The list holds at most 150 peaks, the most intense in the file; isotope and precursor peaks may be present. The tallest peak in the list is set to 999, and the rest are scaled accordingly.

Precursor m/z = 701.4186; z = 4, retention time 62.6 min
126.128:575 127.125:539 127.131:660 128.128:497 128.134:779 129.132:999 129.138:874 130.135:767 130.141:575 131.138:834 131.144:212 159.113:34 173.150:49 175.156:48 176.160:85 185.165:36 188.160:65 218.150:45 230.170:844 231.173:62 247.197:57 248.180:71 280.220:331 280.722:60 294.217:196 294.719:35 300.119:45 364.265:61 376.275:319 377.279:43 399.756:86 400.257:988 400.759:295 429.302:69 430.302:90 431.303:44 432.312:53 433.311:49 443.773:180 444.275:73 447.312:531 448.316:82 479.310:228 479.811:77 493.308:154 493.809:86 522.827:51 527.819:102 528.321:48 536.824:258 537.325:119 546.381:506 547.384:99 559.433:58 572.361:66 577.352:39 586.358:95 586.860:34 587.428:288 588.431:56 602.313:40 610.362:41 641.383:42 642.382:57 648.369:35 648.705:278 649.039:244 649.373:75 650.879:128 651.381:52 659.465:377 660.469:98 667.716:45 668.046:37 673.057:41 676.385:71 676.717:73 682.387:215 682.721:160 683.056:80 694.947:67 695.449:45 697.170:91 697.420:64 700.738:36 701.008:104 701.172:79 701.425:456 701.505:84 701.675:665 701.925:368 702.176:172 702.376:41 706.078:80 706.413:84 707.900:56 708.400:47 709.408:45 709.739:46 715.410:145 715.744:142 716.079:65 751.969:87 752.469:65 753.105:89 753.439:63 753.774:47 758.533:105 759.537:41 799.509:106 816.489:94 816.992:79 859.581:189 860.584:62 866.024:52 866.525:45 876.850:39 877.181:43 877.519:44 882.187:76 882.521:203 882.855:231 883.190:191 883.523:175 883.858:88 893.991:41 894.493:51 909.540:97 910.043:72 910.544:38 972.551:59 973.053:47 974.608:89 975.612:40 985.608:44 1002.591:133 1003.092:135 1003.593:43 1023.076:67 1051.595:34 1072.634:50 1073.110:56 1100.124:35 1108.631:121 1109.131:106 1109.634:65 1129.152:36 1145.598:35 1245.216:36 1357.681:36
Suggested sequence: [TMT6plex]-K[TMT6plex]PDSVSVENGK[TMT6plex]DTVIVAK[TMT6plex] (0.99)
Modifications: a TMT 6/10/11-plex tag on the N-terminus, a TMT 6/10/11-plex tag on K1, a TMT 6/10/11-plex tag on K11 and a TMT 6/10/11-plex tag on K18
Chemical formula: C113[13C]16H220N26[15N]4O37
Calculated monoisotopic mass: 2801.6674 Da
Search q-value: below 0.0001
Protein: Myosin-binding protein C, fast-type (MYBPC2, A0A3Q2KR66)
Neutral mass: 2801.645 Da
Order not fixed by the main ion series: P2-D3, G10-K11
Marked peaks: 126.13 reporter ion | 127.13 reporter ion | 127.13 reporter ion | 128.13 reporter ion | 128.13 reporter ion | 129.13 reporter ion | 129.14 reporter ion | 130.14 reporter ion | 130.14 reporter ion | 131.14 reporter ion | 131.14 reporter ion | 230.17 intact tag | 231.17 intact tag isotope | 294.22 b1++ | 294.72 b1++ isotope | 300.12 internal PDS | 376.28 y1 | 377.28 y1 isotope | 400.26 b3++ | 400.76 b3++ isotope | 429.30 y2-H2O | 443.77 b4++ | 444.28 b4++ isotope | 447.31 y2 | 448.32 y2 isotope | 493.31 b5++ | 493.81 b5++ isotope | 527.82 b6-H2O++ | 528.32 b6-H2O++ isotope | 536.82 b6++ | 537.33 b6++ isotope | 546.38 y3 | 547.38 y3 isotope | 559.43 a1 | 577.35 b7-H2O++ | 586.36 b7++ | 586.86 b7++ isotope | 587.43 b1 | 588.43 b1 isotope | 610.36 b11+++ | 648.71 b12+++ | 649.04 b12+++ isotope | 649.37 b12+++ 2nd isotope | 650.88 b8++ | 651.38 b8++ isotope | 659.47 y4 | 660.47 y4 isotope | 682.39 b13+++ | 682.72 b13+++ isotope | 683.06 b13+++ 2nd isotope | 694.95 y9++ | 695.45 y9++ isotope | 697.17 parent-NH3++++ | 697.42 parent-NH3++++ isotope | 701.43 parent++++ | 701.68 parent++++ isotope | 701.93 parent++++ 2nd isotope | 702.18 parent++++ 3rd isotope | 707.90 b9++ | 708.40 b9++ isotope | 715.41 b14+++ | 715.74 b14+++ isotope | 716.08 b14+++ 2nd isotope | 751.97 y10++ | 752.47 y10++ isotope | 753.11 b15+++ | 753.44 b15+++ isotope | 753.77 b15+++ 2nd isotope | 758.53 y5 | 759.54 y5 isotope | 799.51 b3 | 816.49 y11++ | 816.99 y11++ isotope | 859.58 y6 | 860.58 y6 isotope | 866.02 y12++ | 866.53 y12++ isotope | 909.54 y13++ | 910.04 y13++ isotope | 910.54 y13++ 2nd isotope | 972.55 b12++ | 973.05 b12++ isotope | 974.61 y7 | 975.61 y7 isotope | 985.61 b5 | 1002.59 y15++ | 1003.09 y15++ isotope | 1003.59 y15++ 2nd isotope | 1023.08 b13++ | 1051.60 y16-NH3++ | 1072.63 b6 | 1100.12 y17-NH3++ | 1108.63 y17++ | 1109.13 y17++ isotope | 1109.63 y17++ 2nd isotope | 1129.15 b15++

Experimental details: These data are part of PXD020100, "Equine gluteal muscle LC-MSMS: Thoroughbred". The sample analysed here came from Equus caballus. Sample details: strain: Thoroughbred; material: gluteus medius muscle; mixed groups: 5 RER-susceptible and 5 control horses in one TMT11 multiplex. Enzyme: trypsin. Measured on Q Exactive HF.